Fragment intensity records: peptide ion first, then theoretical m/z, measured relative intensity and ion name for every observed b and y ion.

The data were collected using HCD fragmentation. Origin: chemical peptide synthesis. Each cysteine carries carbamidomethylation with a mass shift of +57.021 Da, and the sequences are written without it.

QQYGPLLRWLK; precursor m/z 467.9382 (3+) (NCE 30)
147.113=23.2 (y1)
257.124=4.3 (b2)
260.197=2.9 (y2)
358.234=4.4 (y5^2)
414.776=3.2 (y6^2)
446.276=1.5 (y3)
463.303=48.5 (y7^2)
491.813=100.0 (y8^2)
573.345=57.3 (y9^2)
602.377=10.2 (y4)
628.351=9.0 (b10^2)
637.374=1.4 (y10^2)
715.461=17.7 (y5)
828.545=10.3 (y6)
925.598=5.3 (y7)
982.620=6.4 (y8)

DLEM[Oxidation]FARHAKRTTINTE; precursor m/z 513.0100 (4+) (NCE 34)
148.060=100.0 (y1)
229.118=33.7 (b2)
249.108=27.8 (y2)
358.161=10.9 (b3)
491.586=14.7 (b12^3)
515.615=4.3 (y13^3)
517.285=3.4 (y9^2)
525.268=11.5 (b13^3)
562.963=17.7 (b14^3)
600.977=51.5 (b15^3)
634.660=17.7 (b16^3)
699.384=5.6 (y12^2)
772.918=6.1 (y13^2)
787.399=16.8 (b13^2)
843.941=3.6 (b14^2)
900.962=10.1 (b15^2)

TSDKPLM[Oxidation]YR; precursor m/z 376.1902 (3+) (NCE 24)
175.119=3.5 (y1)
189.087=10.1 (b2)
299.655=0.3 (y4^2)
338.182=9.1 (y2)
348.181=14.3 (y5^2)
412.228=23.8 (y6^2)
469.742=21.6 (y7^2)
485.218=8.7 (y3)
513.258=78.3 (y8^2)
598.302=5.7 (y4)
642.346=0.4 (b6)
695.354=100.0 (y5)
823.449=2.2 (y6)

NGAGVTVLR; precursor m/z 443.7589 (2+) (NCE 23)
172.072=28.6 (b2)
175.119=4.7 (y1)
243.109=31.9 (b3)
288.203=5.2 (y2)
294.197=1.1 (y5^2)
300.130=8.9 (b4)
358.227=1.3 (y7^2)
386.737=1.5 (y8^2)
387.271=6.6 (y3)
399.199=5.7 (b5)
488.319=63.2 (y4)
587.388=14.6 (y5)
644.409=100.0 (y6)
715.446=24.1 (y7)
772.468=11.2 (y8)

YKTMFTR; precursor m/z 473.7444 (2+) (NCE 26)
175.119=3.7 (y1)
276.167=2.0 (y2)
292.166=23.8 (b2)
328.165=0.8 (y5^2)
392.213=18.3 (y6^2)
393.213=2.9 (b3)
423.235=5.4 (y3)
524.254=0.8 (b4)
554.276=15.3 (y4)
655.323=100.0 (y5)
783.418=6.2 (y6)

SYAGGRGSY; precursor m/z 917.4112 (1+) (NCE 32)
251.103=30.7 (b2)
322.140=22.9 (b3)
482.236=15.6 (y4)
592.284=100.0 (b6)
596.279=16.3 (y6)
667.316=17.4 (y7)
736.337=15.6 (b8)

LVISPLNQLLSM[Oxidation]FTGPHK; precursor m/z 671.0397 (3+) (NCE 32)
147.113=10.4 (y1)
213.160=100.0 (b2)
270.150=0.9 (y5^2)
326.244=7.6 (b3)
343.685=0.8 (y6^2)
381.224=10.9 (y3)
413.276=5.9 (b4)
417.202=0.8 (y7^2)
438.246=21.5 (y4)
460.718=3.7 (y8^2)
510.329=1.5 (b5)
517.260=2.2 (y9^2)
539.294=15.6 (y5)
573.802=1.0 (y10^2)
623.413=1.2 (b6)
637.832=2.2 (y11^2)
686.362=16.3 (y6)
694.853=13.1 (y12^2)
737.456=0.8 (b7)
751.395=6.1 (y13^2)
799.922=85.7 (y14^2)
833.397=9.8 (y7)
843.438=35.8 (y15^2)
865.514=3.8 (b8)
899.980=15.5 (y16^2)
920.429=38.0 (y8)
949.514=2.6 (y17^2)
978.598=0.8 (b9)
1033.514=33.1 (y9)
1146.598=17.8 (y10)
1274.656=6.9 (y11)
1388.699=8.8 (y12)
1501.783=1.5 (y13)
1598.836=1.5 (y14)

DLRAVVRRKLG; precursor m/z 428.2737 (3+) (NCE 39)
189.123=17.7 (y2)
229.118=20.6 (b2)
315.214=3.5 (y5^2)
317.218=12.1 (y3)
364.748=9.7 (y6^2)
385.219=25.5 (b3)
449.801=100.0 (y8^2)
456.257=22.7 (b4)
473.319=24.0 (y4)
483.801=48.8 (b8^2)
555.325=26.0 (b5)
654.393=4.6 (b6)

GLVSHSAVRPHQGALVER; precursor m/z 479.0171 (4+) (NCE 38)
171.113=22.2 (b2)
175.119=45.2 (y1)
270.181=3.3 (b3)
304.162=9.8 (y2)
403.230=18.1 (y3)
503.775=5.8 (y9^2)
504.279=4.1 (b15^3)
516.314=14.2 (y4)
519.618=23.8 (y14^3)
548.629=13.9 (y15^3)
571.315=3.7 (b11^2)
581.652=3.1 (y16^3)
581.826=3.1 (y10^2)
587.351=5.3 (y5)
631.360=11.3 (y11^2)
644.373=17.2 (y6)
666.878=32.9 (y12^2)
710.394=100.0 (y13^2)
772.431=6.1 (y7)
778.924=5.4 (y14^2)
822.440=4.7 (y15^2)
1006.543=7.3 (y9)

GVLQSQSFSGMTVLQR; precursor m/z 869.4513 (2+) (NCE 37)
157.097=25.9 (b2)
175.119=69.8 (y1)
270.181=34.5 (b3)
303.178=37.5 (y2)
416.262=26.7 (y3)
804.440=40.5 (y7)
891.472=77.6 (y8)
1038.540=40.2 (y9)
1125.572=100.0 (y10)
1253.631=38.1 (y11)
1340.663=80.2 (y12)